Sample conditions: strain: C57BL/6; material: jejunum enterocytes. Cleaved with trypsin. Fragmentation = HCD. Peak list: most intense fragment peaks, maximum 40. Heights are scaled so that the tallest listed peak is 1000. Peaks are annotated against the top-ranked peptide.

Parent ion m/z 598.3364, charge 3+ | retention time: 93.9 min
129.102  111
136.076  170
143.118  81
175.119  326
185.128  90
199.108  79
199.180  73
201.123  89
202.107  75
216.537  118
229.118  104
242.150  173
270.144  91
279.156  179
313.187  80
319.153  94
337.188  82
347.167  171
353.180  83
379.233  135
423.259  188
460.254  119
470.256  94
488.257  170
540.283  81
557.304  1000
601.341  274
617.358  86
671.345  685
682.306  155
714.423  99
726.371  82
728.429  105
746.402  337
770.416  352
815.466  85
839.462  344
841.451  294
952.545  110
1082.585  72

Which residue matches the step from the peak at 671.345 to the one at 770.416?
Difference 99.071, in line with valine (V) (residue mass 99.068).

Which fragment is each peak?
175.119 y1; 185.128 int AL; 201.123 a2; 229.118 b2; 242.150 int LQ; 279.156 y5++; 313.187 int GALA; 347.167 y3; 460.254 y4; 470.256 b4; 540.283 y5-NH3; 557.304 y5; 671.345 y6; 770.416 y7; 839.462 b8; 841.451 y8; 952.545 b9; 1082.585 y11

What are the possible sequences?
1) LDLQQIGALAVNPLGDR (high, 99%)

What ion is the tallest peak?
The ion y5 accounts for m/z 557.304: the last 5 residues (PLGDR), charge 1+.